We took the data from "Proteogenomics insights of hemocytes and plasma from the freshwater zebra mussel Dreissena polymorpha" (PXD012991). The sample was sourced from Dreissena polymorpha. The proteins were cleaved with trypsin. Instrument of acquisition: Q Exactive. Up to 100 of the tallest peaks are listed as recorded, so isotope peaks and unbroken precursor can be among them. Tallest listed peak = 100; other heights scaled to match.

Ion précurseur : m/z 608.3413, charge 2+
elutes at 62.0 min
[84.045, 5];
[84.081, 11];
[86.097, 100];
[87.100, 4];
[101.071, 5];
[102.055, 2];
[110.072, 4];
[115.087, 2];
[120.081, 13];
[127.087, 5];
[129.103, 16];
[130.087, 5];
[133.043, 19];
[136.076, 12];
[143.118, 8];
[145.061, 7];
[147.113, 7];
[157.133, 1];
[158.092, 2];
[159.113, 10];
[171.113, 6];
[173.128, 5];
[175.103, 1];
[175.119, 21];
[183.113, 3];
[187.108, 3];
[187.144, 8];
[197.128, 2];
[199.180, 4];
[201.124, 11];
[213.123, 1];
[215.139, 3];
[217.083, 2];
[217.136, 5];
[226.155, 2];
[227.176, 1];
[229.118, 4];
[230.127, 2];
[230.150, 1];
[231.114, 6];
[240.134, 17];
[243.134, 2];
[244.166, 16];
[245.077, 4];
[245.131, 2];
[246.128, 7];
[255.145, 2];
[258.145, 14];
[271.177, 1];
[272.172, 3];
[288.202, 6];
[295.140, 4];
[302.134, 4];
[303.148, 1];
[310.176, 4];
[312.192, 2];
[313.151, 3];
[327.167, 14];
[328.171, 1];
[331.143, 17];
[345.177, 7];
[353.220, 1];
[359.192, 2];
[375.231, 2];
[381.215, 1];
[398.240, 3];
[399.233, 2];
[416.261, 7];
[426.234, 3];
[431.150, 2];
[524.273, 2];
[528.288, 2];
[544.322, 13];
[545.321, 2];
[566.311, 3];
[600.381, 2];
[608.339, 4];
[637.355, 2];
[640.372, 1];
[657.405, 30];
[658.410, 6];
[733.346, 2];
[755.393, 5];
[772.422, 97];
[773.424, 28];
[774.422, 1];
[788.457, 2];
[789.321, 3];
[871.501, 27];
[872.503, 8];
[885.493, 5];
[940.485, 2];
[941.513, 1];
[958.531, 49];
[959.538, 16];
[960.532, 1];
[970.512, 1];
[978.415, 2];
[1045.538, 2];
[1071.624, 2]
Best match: SGLSVDLQQLR, probability 99%
Modified residues: none
Explained intensity: 54%
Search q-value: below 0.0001
Order not fixed by the main ion series: S1-G2, V5-D6
Ion assignments: 175.119 y1 | 288.202 y2 | 416.261 y3 | 544.322 y4 | 657.405 y5 | 871.501 y7 | 958.531 y8 | 1071.624 y9 | 145.061 b2 | 258.145 b3 | 345.177 b4 | 158.092 y1-NH3 | 271.177 y2-NH3 | 399.233 y3-NH3 | 640.372 y5-NH3 | 941.513 y8-NH3 | 240.134 b3-H2O | 327.167 b4-H2O | 426.234 b5-H2O | 230.150 a3 | 608.339 prec++ | 143.118 int(GL-CO) | 159.113 int(SV-CO) | 171.113 int(GL) | 173.128 int(LS-CO) | 183.113 int(LS-H2O) | 187.108 int(SV) | 201.124 int(LS) | 229.118 int(DL) | 302.134 int(SVD) | 84.045 Imm-Q-NH3 | 86.097 Imm-L/I | 101.071 Imm-Q | 87.100 Imm-L/I isotope | 328.171 b4-H2O isotope | 545.321 y4 isotope | 658.410 y5 isotope | 872.503 y7 isotope | 959.538 y8 isotope